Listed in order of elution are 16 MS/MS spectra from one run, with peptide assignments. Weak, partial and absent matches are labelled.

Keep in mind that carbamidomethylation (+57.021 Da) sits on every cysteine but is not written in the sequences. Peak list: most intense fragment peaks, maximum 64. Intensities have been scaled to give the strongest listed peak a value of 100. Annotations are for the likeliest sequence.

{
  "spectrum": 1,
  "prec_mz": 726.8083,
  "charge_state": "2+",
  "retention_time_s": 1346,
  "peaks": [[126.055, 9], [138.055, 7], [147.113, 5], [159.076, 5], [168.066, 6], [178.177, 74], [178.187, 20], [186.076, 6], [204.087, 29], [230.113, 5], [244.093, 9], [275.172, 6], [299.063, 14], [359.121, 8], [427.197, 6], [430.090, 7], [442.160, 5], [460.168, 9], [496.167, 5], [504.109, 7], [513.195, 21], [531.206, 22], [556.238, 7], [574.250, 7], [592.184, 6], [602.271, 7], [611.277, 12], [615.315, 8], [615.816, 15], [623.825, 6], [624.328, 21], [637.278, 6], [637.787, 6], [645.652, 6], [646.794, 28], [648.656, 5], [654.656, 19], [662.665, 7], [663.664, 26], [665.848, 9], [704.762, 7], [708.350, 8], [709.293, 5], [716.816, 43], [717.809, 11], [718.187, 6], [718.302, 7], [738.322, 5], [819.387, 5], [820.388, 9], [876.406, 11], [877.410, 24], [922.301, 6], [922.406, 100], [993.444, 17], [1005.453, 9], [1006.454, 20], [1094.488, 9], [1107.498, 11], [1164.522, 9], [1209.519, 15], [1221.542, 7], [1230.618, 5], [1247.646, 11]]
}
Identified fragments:
- 244.093: b2
- 359.121: b3
- 442.160: b4-H2O
- 460.168: b4
- 513.195: b5-H2O
- 531.206: b5
- 637.278: y5
- 738.322: y6
- 922.406: y8
- 993.444: y9
- 1094.488: y10
- 1209.519: y11
Best candidate: NEDTAPSTCQSSR [0.99]

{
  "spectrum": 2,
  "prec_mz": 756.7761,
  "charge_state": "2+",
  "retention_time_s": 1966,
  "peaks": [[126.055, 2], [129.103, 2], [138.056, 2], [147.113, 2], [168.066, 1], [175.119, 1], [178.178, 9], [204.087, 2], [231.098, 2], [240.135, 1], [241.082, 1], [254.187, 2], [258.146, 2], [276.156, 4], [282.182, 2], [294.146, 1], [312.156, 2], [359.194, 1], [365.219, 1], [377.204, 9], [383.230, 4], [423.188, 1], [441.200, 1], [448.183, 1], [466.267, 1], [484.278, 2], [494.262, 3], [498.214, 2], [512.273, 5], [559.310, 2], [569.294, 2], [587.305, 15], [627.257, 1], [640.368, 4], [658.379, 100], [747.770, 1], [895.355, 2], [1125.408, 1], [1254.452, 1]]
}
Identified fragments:
- 175.119: y1
- 231.098: a2
- 241.082: b2-H2O
- 448.183: y6²⁺
- 498.214: y3
- 627.257: y4
- 747.770: prec-H2O²⁺
- 895.355: y6
- 1125.408: y8
- 1254.452: y9
Best candidate: EEEDDHMEYCR [0.90]

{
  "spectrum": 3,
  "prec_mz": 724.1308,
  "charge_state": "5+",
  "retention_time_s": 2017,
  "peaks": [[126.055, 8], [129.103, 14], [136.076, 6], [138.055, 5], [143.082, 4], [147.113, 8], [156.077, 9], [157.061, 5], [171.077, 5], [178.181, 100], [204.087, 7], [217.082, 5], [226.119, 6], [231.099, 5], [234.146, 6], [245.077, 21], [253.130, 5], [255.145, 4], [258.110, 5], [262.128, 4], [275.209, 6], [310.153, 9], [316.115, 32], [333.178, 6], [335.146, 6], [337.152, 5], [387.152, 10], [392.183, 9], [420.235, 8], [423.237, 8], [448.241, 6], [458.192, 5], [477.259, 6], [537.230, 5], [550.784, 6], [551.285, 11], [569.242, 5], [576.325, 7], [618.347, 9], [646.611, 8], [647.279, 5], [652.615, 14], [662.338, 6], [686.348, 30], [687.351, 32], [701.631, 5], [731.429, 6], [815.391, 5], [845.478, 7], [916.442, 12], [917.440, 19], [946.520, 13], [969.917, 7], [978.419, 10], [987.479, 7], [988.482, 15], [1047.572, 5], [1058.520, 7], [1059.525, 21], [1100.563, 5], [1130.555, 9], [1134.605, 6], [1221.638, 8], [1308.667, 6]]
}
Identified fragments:
- 129.103: y1-H2O
- 147.113: y1
- 258.110: b2
- 275.209: y2
- 423.237: y7²⁺
- 618.347: y5
- 731.429: y6
- 845.478: y7
- 946.520: y8
- 978.419: b18-H2O²⁺
- 1047.572: y9
- 1134.605: y10
- 1221.638: y11
- 1308.667: y12
Best candidate: EQHQHSDLDSNQTHSAGTM[+15.9949]TSSSSTTNIDDLKK [0.90]
Likely interfering peptide: DEAAAATEPGAGAADK/2 at m/z 722.83, with b2 245.077, b3 316.115, y3 333.178, b4 387.152, b5 458.192, y8 686.348, y9 815.391, y10 916.442, y11 987.479, y12 1058.520

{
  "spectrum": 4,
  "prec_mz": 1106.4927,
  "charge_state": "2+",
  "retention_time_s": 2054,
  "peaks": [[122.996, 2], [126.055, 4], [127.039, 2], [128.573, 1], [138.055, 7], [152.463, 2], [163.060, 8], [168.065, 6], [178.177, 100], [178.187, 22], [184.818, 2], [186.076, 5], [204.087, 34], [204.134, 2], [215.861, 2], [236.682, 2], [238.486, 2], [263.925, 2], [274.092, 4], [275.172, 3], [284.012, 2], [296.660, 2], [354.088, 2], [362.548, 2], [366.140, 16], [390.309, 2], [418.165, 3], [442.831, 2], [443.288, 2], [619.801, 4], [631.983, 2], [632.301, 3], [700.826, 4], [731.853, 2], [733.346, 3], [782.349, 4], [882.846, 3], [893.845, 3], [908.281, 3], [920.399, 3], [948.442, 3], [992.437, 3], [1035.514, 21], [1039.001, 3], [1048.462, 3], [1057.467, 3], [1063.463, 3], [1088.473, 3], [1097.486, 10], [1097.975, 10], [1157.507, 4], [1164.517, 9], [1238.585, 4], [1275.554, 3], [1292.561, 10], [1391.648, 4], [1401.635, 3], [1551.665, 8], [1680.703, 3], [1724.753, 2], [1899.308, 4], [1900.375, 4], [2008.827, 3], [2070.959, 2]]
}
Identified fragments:
- 204.134: y2
- 275.172: y3
- 632.301: y6
- 733.346: y7
- 920.399: b8
- 948.442: y9
- 992.437: y18²⁺
- 1048.462: b9
- 1063.463: y10
- 1097.486: prec-H2O²⁺
- 1097.975: prec-NH3²⁺
- 1164.517: y11
- 1275.554: y12-NH3
- 1292.561: y12
- 1391.648: y13
- 1551.665: y14
- 1680.703: y15
- 2008.827: b18
Best candidate: VETTTECVQTDSQTDNQAGK [0.99]

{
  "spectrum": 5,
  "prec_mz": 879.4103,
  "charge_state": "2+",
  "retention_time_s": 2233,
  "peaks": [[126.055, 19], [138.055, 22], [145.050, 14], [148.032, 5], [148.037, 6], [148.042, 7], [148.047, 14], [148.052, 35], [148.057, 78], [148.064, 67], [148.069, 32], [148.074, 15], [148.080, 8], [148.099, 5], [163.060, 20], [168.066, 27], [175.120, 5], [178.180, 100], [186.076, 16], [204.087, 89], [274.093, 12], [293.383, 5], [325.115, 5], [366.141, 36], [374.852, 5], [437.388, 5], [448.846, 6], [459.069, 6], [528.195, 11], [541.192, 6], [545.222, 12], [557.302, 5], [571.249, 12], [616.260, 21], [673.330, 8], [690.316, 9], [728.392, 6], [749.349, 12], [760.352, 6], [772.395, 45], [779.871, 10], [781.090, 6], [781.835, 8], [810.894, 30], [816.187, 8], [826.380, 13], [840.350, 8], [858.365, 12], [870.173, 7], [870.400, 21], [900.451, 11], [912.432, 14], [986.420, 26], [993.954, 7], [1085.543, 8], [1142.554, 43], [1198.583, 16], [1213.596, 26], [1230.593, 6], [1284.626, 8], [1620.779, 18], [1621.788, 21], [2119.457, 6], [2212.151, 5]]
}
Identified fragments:
- 175.120: y1
- 545.222: b6
- 616.260: b7
- 749.349: y16-NH3²⁺
- 772.395: y7
- 840.350: b11-H2O
- 858.365: b11
- 870.400: prec-H2O²⁺
- 900.451: y8
- 986.420: b12
- 1085.543: y11
- 1142.554: y12
- 1213.596: y13
- 1284.626: y14
Best candidate: DAGETAAGGGAQPSGQDLR [0.90]

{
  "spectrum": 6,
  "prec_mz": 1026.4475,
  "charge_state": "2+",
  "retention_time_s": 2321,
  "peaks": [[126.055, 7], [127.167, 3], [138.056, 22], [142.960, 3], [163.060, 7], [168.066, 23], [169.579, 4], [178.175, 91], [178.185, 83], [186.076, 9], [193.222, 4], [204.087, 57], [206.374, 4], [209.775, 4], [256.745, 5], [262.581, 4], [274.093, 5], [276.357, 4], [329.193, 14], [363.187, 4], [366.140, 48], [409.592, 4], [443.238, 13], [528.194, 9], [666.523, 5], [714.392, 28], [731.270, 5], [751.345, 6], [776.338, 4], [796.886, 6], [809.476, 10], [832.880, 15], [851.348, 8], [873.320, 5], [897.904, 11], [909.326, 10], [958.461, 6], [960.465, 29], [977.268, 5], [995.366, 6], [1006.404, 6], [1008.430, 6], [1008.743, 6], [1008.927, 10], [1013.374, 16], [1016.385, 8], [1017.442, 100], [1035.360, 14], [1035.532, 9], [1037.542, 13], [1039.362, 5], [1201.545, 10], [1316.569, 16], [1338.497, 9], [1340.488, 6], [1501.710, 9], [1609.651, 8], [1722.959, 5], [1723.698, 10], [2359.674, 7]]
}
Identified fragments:
- 329.193: y3
- 443.238: y4
- 714.392: y7
- 751.345: y14²⁺
- 832.880: y15²⁺
- 851.348: b7
- 958.461: y9
- 1017.442: prec-H2O²⁺
- 1201.545: y11
- 1316.569: y12
- 1338.497: b11
- 1501.710: y14
- 1609.651: b14
- 1723.698: b15
Best candidate: EEEYGKDNEEDTGLNPGR [0.90]

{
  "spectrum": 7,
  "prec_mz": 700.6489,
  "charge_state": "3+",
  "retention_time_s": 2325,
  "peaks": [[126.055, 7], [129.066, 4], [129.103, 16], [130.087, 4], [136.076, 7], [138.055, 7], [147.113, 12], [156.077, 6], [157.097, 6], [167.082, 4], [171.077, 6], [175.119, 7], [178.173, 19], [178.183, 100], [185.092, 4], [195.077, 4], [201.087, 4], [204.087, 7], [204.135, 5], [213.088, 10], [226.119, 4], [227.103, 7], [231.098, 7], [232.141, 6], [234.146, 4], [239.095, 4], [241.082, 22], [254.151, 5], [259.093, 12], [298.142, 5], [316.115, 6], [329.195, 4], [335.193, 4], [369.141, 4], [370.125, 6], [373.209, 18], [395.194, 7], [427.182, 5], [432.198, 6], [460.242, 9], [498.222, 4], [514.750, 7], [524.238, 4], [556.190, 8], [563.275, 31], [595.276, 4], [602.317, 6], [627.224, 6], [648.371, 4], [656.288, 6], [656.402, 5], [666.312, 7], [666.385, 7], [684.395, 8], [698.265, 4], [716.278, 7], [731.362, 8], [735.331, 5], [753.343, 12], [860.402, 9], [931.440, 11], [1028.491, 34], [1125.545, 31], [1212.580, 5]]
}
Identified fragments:
- 129.066: int GA
- 129.103: y1-H2O
- 130.087: y1-NH3
- 147.113: y1
- 157.097: int SP-CO
- 167.082: int SP-H2O
- 185.092: int SP
- 201.087: int AE
- 227.103: int PE
- 231.098: a2
- 241.082: b2-H2O
- 259.093: b2
- 298.142: int PAE
- 316.115: int EEG
- 370.125: b3-H2O
- 373.209: y3
- 395.194: int PPAE
- 427.182: int PAEE
- 460.242: y4
- 498.222: int PAEEA
- 514.750: y10²⁺
- 524.238: int PPAEE
- 556.190: b5-H2O
- 563.275: y11²⁺
- 595.276: int PPAEEA
- 602.317: y6
- 627.224: b6-H2O
- 698.265: b7-H2O
- 716.278: b7
- 731.362: y7
- 860.402: y8
- 931.440: y9
- 1028.491: y10
- 1125.545: y11
- 1212.580: y12
Best candidate: EEEEGAAATSPPAEEAASPEK [0.99]

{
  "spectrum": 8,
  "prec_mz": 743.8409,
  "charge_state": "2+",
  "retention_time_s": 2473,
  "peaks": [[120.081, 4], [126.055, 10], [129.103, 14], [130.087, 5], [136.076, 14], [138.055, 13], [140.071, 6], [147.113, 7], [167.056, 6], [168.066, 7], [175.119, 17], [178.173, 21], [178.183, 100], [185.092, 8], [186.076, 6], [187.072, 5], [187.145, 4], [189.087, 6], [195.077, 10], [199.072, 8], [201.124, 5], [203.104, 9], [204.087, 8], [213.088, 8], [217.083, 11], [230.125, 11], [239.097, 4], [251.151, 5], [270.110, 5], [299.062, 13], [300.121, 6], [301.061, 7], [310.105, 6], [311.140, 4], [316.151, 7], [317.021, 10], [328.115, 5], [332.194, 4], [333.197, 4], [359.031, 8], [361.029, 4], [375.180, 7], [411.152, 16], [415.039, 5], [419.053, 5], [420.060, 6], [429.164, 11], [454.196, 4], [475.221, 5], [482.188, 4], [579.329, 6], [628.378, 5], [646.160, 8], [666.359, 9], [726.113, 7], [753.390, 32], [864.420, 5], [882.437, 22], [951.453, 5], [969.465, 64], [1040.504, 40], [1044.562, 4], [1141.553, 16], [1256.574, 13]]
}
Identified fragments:
- 136.076: Imm-Y
- 175.119: y1
- 203.104: a2
- 213.088: b2-H2O
- 328.115: b3-H2O
- 429.164: b4-H2O
- 579.329: y4
- 666.359: y5
- 753.390: y6
- 864.420: y7-H2O
- 882.437: y7
- 951.453: y8-H2O
- 969.465: y8
- 1040.504: y9
- 1141.553: y10
- 1256.574: y11
Best candidate: ETDTASESSYQLR [0.99]

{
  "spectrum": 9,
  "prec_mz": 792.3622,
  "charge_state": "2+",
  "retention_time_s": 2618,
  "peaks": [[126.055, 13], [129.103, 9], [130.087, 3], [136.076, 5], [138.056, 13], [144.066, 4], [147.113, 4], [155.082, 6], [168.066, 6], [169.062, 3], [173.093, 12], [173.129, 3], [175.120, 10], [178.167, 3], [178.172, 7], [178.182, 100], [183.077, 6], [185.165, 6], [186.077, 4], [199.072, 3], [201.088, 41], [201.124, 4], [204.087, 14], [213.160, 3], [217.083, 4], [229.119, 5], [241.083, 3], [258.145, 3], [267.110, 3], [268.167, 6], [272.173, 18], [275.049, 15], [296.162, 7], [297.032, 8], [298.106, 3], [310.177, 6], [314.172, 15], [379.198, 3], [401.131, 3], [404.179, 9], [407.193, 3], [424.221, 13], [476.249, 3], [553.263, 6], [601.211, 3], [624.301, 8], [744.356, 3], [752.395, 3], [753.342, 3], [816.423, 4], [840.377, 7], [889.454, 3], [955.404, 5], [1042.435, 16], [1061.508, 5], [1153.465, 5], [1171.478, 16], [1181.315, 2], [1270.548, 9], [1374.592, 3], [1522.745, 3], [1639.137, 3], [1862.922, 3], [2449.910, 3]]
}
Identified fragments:
- 129.103: y1-H2O
- 130.087: y1-NH3
- 136.076: Imm-Y
- 147.113: y1
- 173.093: a2
- 183.077: b2-H2O
- 201.088: b2
- 296.162: b3-H2O
- 310.177: y2
- 314.172: b3
- 407.193: y3-NH3
- 424.221: y3
- 553.263: y4
- 624.301: y5
- 753.342: y6
- 840.377: y7
- 955.404: y8
- 1042.435: y9
- 1153.465: y10-H2O
- 1171.478: y10
- 1270.548: y11
Best candidate: EAIVESDSEAENYK [0.99]

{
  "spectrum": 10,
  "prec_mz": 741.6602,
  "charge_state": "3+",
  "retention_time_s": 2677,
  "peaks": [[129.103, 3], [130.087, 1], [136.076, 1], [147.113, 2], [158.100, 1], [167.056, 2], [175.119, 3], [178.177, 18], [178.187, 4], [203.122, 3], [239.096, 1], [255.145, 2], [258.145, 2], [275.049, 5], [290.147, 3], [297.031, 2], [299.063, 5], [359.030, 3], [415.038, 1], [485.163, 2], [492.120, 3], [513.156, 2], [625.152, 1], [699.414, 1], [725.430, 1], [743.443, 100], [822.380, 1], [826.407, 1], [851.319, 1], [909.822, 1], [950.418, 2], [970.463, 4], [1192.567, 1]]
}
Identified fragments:
- 129.103: y1-H2O
- 130.087: y1-NH3
- 147.113: y1
- 203.122: a2
- 258.145: y2-NH3
Best candidate: MVSSEGSTESEHLEGMEAGQK [0.60]

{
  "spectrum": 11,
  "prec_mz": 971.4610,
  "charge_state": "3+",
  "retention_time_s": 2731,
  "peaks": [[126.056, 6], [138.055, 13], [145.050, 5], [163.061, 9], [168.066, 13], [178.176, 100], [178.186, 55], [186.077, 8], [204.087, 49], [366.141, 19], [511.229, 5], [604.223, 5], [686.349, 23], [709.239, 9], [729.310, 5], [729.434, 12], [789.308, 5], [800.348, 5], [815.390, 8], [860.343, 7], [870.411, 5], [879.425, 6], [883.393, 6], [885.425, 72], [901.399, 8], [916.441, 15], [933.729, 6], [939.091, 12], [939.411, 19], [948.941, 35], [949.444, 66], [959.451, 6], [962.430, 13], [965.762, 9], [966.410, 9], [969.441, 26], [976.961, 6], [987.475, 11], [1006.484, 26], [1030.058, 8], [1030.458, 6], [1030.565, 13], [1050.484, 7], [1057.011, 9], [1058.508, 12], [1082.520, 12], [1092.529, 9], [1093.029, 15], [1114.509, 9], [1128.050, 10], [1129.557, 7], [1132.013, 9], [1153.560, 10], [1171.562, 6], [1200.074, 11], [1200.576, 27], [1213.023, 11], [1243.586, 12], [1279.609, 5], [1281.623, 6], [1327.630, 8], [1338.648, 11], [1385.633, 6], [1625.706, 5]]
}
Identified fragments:
- 686.349: y8
- 729.310: b8
- 800.348: b9
- 815.390: y9
- 883.393: b10-H2O
- 885.425: y30³⁺
- 901.399: b10
- 916.441: y10
- 948.941: y21-H2O²⁺
- 949.444: y21-NH3²⁺
- 965.762: prec-NH3³⁺
- 987.475: y11
- 1006.484: y22²⁺
- 1057.011: y23²⁺
- 1058.508: y12
- 1092.529: y24²⁺
- 1093.029: y24²⁺ iso1
- 1128.050: y25²⁺
- 1129.557: y13
- 1171.562: y26²⁺
- 1200.074: y27²⁺
- 1200.576: y14
- 1243.586: y28²⁺
- 1327.630: y30²⁺
Best candidate: EEPASGSAATPAAAEKDEAAAATEPGAGAADK [0.90]

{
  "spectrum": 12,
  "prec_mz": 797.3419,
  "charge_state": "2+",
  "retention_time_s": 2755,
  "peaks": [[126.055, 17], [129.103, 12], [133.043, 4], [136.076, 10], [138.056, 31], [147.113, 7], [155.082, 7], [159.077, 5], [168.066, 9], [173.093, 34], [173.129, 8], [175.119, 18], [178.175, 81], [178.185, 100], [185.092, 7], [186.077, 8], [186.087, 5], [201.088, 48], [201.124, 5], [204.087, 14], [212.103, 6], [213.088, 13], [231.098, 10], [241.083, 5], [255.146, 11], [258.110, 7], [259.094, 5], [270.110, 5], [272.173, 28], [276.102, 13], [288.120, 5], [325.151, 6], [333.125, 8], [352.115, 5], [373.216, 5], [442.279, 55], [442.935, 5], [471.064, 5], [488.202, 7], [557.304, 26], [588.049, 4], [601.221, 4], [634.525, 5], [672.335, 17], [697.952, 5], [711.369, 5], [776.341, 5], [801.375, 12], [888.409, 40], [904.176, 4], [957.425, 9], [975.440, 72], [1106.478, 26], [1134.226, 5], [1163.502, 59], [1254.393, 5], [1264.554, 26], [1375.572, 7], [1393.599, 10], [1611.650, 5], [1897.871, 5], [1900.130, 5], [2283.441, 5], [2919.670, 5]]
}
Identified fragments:
- 159.077: int TG
- 173.093: a2
- 175.119: y1
- 201.088: b2
- 213.088: int ET-H2O
- 231.098: int ET
- 241.083: int EE-H2O
- 255.146: y2-NH3
- 259.094: int EE
- 270.110: int ETG-H2O
- 272.173: y2
- 276.102: int GMS
- 288.120: int ETG
- 442.279: y4
- 488.202: b5
- 557.304: y5
- 672.335: y6
- 801.375: y7
- 888.409: y8
- 957.425: y9-H2O
- 975.440: y9
- 1106.478: y10
- 1163.502: y11
- 1264.554: y12
- 1375.572: y13-H2O
- 1393.599: y13
Best candidate: AEETGMSSEDDGLPR [0.99]

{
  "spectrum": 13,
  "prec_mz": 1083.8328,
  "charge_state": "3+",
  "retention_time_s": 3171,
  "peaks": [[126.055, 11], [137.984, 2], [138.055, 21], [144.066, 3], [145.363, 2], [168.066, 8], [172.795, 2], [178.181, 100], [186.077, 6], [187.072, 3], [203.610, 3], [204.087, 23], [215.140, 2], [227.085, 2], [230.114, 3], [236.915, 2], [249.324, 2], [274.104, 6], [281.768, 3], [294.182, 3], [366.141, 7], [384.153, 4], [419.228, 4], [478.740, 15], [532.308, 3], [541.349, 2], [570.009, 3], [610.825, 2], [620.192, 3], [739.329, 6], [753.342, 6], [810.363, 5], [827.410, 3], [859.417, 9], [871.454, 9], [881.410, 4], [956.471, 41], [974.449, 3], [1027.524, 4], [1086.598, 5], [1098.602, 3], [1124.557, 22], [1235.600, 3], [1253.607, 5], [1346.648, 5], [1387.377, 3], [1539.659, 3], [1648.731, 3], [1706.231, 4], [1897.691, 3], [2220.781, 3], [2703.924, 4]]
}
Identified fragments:
- 187.072: b2
- 230.114: int GAT
- 274.104: int GES
- 294.182: int PPV
- 478.740: y9²⁺
- 753.342: b8
- 859.417: y8
- 956.471: y9
- 1124.557: y11
- 1235.600: y12-H2O
- 1253.607: y12
- 1539.659: b17
Best candidate: GEGESPPVNGTDEAAGATGDAIEPAPPSQEAEAK [0.60]

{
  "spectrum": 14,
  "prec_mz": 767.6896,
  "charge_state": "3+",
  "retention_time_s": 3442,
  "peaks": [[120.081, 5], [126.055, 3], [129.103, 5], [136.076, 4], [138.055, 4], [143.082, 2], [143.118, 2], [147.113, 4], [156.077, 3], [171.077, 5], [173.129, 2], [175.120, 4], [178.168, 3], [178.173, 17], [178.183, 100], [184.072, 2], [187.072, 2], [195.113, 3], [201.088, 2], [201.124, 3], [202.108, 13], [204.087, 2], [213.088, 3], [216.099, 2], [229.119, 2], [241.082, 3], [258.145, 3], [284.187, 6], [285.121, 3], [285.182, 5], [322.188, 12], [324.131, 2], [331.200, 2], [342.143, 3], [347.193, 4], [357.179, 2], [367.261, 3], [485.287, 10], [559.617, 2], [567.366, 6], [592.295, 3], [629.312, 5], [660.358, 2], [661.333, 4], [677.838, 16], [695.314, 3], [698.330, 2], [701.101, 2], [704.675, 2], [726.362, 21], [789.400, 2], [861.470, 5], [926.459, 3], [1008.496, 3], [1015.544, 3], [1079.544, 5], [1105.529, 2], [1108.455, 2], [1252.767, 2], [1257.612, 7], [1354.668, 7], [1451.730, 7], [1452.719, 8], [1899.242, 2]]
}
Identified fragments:
- 120.081: Imm-F
- 129.103: y1-H2O
- 136.076: Imm-Y
- 147.113: y1
- 184.072: b3-H2O
- 216.099: int TGG
- 258.145: y2-H2O
- 285.121: b4-H2O
- 342.143: b5-H2O
- 347.193: y3
- 629.312: y11²⁺
- 660.358: y6
- 677.838: y12²⁺
- 695.314: int PPAYHE
- 726.362: y13²⁺
- 789.400: y7
- 926.459: y8
- 1257.612: y11
- 1354.668: y12
- 1451.730: y13
Best candidate: GGSTGGGGGFDPPPAYHEVVDAEK [0.90]
Likely interfering peptide: ADIGVAM[+15.9949]GIVGSDVSK/2 at m/z 767.90, with b2 187.072, b4 357.179, y6 592.295, y9 861.470, y11 1079.544

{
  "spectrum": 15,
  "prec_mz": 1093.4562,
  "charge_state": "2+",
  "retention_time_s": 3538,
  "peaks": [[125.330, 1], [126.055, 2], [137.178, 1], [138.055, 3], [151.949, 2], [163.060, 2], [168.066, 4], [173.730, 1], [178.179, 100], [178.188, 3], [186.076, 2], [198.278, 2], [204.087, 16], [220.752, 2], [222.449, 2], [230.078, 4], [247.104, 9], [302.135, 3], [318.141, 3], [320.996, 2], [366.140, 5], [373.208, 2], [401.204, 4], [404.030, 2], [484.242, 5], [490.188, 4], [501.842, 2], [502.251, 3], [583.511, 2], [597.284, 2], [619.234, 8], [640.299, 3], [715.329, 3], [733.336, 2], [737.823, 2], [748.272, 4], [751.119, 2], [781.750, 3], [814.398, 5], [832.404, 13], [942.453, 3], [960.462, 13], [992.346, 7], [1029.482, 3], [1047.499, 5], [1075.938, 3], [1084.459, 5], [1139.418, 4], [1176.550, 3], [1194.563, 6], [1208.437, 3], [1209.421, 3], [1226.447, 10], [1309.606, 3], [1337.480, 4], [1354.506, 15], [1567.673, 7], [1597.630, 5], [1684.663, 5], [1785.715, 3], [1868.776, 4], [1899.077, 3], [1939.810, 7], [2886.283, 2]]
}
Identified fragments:
- 230.078: y2-NH3
- 247.104: y2
- 302.135: b3
- 318.141: y3
- 373.208: a4
- 401.204: b4
- 484.242: b5-H2O
- 490.188: y5
- 502.251: b5
- 619.234: y6
- 715.329: b8-H2O
- 733.336: b8
- 748.272: y7
- 814.398: b9-H2O
- 832.404: b9
- 942.453: b10-H2O
- 960.462: b10
- 992.346: y9
- 1029.482: b11-H2O
- 1047.499: b11
- 1084.459: prec-H2O²⁺
- 1139.418: y10
- 1176.550: b12-H2O
- 1194.563: b12
- 1208.437: y11-H2O
- 1209.421: y11-NH3
- 1226.447: y11
- 1309.606: b13
- 1337.480: y12-NH3
- 1354.506: y12
- 1567.673: b15
- 1597.630: y15
- 1684.663: y16
- 1785.715: y17
- 1868.776: b18
- 1939.810: b19
Best candidate: VSDVTSSGVQSFDEEEGDANN [0.99]

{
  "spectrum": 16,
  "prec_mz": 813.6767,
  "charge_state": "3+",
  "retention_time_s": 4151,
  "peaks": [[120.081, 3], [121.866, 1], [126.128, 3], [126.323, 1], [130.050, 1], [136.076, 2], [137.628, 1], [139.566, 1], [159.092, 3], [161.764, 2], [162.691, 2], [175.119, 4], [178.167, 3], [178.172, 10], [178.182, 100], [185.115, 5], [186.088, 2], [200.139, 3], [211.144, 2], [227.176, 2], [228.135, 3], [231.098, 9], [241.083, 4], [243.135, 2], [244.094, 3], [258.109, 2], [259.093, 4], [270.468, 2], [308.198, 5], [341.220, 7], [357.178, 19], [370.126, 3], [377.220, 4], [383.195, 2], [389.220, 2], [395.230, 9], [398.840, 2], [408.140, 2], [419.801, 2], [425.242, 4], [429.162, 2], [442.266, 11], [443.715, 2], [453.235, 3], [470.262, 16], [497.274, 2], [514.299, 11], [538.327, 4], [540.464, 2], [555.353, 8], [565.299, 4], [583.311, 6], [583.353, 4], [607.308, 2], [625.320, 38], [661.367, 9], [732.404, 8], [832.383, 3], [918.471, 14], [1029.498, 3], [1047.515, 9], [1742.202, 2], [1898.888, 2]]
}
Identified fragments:
- 120.081: Imm-F
- 175.119: y1
- 231.098: a2
- 241.083: b2-H2O
- 258.109: int GEA
- 259.093: b2
- 370.126: b3-H2O
- 497.274: y4-NH3
- 514.299: y4
- 661.367: y5
- 732.404: y6
- 918.471: y8
- 1029.498: y9-H2O
- 1047.515: y9
Best candidate: EEEEENDDDSSLEGEAFPLER [0.90]

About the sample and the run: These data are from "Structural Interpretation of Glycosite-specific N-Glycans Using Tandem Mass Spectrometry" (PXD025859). The sample: organism: Mus musculus; material: brain; treatment: fucosidase. The protease here was trypsin. Which instrument and fragmentation? Orbitrap Fusion Lumos and HCD.